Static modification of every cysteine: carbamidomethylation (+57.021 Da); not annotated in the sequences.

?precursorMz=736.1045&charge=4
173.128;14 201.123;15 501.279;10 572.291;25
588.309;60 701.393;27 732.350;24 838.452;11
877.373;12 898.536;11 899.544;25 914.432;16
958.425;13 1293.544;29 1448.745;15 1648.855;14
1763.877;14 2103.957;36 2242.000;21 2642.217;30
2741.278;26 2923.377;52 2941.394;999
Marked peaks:
501.279  y4
588.309  y5
701.393  y6
838.452  y7
1448.745  y12
1648.855  y14
1763.877  y15
2642.217  y23
2741.278  y24
914.432  y24(3+)
201.123  b2
877.373  b8
1293.544  b12
2103.957  b19
958.425  b9-18
173.128  a2
2941.394  p
Likeliest peptide: SLVQANPEVAMDSIIHMTQHISPTQR + a calcium ion in place of two protons (+37.947 Da) (site open)
Certainty: uncertain
Neutral mass: 2940.389 Da

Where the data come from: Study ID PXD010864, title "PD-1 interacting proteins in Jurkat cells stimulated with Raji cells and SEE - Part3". The sample material stems from Homo sapiens. Recorded for this sample: strain: Jurkat T cells with Raji B cells; material: cell lysate; extract: Strep-Tactin affinity purification of PD-1 complexes. Digestion: trypsin. Measurements were performed with Orbitrap Fusion Lumos as the instrument. Fragment m/z values are singly charged equivalents where a charge could be assigned, and as recorded otherwise.